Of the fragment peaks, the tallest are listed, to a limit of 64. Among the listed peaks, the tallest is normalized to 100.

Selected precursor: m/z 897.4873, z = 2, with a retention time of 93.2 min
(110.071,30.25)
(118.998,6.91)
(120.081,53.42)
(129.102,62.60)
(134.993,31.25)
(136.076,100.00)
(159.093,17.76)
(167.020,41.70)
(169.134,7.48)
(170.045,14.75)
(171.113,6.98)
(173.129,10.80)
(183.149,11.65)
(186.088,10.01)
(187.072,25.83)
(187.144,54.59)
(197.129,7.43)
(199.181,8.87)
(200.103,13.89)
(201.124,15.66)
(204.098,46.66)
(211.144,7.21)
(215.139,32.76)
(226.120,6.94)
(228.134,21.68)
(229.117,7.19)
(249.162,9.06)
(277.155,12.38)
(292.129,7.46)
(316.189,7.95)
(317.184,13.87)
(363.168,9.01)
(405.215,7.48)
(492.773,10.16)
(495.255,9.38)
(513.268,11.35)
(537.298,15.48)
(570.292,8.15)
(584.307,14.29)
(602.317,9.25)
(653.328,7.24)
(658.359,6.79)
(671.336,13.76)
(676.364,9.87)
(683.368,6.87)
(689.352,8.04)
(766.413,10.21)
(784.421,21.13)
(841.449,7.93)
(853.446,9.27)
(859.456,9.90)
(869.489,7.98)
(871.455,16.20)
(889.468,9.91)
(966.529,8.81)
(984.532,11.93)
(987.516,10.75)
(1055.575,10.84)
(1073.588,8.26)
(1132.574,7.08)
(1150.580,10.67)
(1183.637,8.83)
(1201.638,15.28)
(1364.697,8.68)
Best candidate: TITGSAASISLAQYLINA
Conf.: high
Mods: none | Elemental formula: C79H132N20O27 | Theoretical neutral mass: 1792.9571 Da | Precursor error: +1.7 ppm | Share of listed intensity explained: 55% | Bonds covered: 10 of 17 | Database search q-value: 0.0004 | Protein match: Poly(rC)-binding protein 1 (PCBP1, Q15365) | Location: 328-345 | Organism: Homo sapiens
What each peak is:
* 204.098 = y2
* 317.184 = y3
* 215.139 = b2
* 316.189 = b3
* 602.317 = b7
* 689.352 = b8
* 889.468 = b10
* 1073.588 = b12
* 1201.638 = b13
* 1364.697 = b14
* 186.088 = y2-18
* 187.072 = y2-17
* 197.129 = b2-18
* 513.268 = b6-18
* 584.307 = b7-18
* 671.336 = b8-18
* 784.421 = b9-18
* 871.455 = b10-18
* 984.532 = b11-18
* 1055.575 = b12-18
* 1183.637 = b13-18
* 187.144 = a2
* 173.129 = internal-SI-28
* 200.103 = internal-AQ
* 201.124 = internal-SI
* 228.134 = internal-IN
* 249.162 = internal-YL-28
* 277.155 = internal-YL
* 292.129 = internal-QY
* 363.168 = internal-AQY
* 405.215 = internal-QYL
* 136.076 = Imm-Y

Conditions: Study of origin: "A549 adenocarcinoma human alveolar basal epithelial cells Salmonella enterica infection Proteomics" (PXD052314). Species in the dataset: Escherichia coli and Homo sapiens. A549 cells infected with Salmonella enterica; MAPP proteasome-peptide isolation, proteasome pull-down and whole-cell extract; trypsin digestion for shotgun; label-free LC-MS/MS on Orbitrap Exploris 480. Sample details: strain: A549; material: cells. Digestion enzyme: none used. Instrument used: Orbitrap Exploris 480. Fragmentation used: HCD.